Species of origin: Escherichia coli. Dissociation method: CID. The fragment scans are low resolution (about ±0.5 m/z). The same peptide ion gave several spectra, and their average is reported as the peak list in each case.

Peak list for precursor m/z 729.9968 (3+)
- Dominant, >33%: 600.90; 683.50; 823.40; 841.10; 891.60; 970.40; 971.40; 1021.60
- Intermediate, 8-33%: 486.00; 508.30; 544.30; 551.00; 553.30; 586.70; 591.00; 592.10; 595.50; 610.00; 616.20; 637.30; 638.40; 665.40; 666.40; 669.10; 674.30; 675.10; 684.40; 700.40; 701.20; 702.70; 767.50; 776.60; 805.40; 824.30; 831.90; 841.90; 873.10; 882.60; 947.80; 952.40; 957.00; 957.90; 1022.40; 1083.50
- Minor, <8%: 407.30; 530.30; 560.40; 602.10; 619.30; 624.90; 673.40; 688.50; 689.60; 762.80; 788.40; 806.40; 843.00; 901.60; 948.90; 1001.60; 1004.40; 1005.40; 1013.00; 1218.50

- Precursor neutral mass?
  Neutral mass: 2186.969 Da; formula: (m/z − 1.00728) × 3.

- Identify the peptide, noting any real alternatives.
  VAM[Oxidation]HM[Oxidation]VSSETLFWETMEK, probability 99%

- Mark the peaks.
  y3 = 407.30; y4 = 508.30; y5 = 637.30; y6 = 823.40; y7 = 970.40; y7^2 = 486.00; y8 = 1083.50; b7 = 788.40; b9 = 1004.40; b10^2 = 553.30; b11 = 1218.50; b11^2 = 610.00; b12^2 = 683.50; b13^2 = 776.60; b14^2 = 841.10; b15^2 = 891.60; b16^2 = 957.00; b17^2 = 1021.60; y5-H2O = 619.30; y6-H2O = 805.40; y7-H2O = 952.40; b10-H2O^2 = 544.30; b11-H2O^2 = 600.90; b12-H2O^2 = 674.30; b13-H2O^2 = 767.50; b14-H2O^2 = 831.90; b15-H2O^2 = 882.60; b6 or y11^2 = 701.20; y5 isotope = 638.40; y6 isotope = 824.30; y7 isotope = 971.40

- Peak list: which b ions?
  b7, b9, b10, b11, b12, b13, b14, b15, b16 and b17.

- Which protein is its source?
  ATP phosphoribosyltransferase (hisG, P60757), residues 263 to 280.